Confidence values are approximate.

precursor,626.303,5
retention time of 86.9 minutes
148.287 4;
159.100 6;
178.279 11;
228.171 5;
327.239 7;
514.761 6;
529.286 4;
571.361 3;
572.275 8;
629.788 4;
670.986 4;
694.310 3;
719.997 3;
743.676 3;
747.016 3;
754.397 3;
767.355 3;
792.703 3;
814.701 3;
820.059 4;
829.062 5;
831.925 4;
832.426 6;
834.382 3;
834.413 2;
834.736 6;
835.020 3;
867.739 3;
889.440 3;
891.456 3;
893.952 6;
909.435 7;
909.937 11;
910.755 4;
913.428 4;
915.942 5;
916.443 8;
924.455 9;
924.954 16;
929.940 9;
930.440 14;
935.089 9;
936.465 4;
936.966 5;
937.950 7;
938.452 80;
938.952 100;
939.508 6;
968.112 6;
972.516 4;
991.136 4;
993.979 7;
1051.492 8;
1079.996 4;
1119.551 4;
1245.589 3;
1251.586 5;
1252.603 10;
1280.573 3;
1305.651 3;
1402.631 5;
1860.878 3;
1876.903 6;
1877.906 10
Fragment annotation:
* 159.10 = z1
* 228.17 = c2
* 327.24 = c3
* 514.76 = z9++
* 529.29 = z4
* 571.36 = c5
* 572.28 = z10++
* 629.79 = z11++
* 670.99 = z18+++
* 694.31 = z12++
* 720.00 = z19+++
* 743.68 = z20+++
* 754.40 = z7
* 767.36 = z21+++
* 891.46 = z8
Sequence: IPVFPNGSAAM(ox)SVDPPKEDDHHAGPELQR
ID confidence: 90%
Mods: oxidation on M11
Formula: C135H207N39O45S
Theoretical neutral mass: 3126.4829 Da
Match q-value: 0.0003
Protein match: Anion exchange protein (Slc4a7, J9RV59)
Location: 553-581
Observed mass: 3126.479 Da
Stretches of unproven order: I1-P2, F4-P5, N6-S8, S12-K17, A23-P25, E26-Q28

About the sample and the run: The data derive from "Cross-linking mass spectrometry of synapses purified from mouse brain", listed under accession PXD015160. The sample is from Mus musculus. The sample: material: hippocampal synaptosomes; treatment: DSSO cross-linking. Peptides were generated by digestion with trypsin. Acquisition details: instrument LTQ Orbitrap, fragmentation ETD.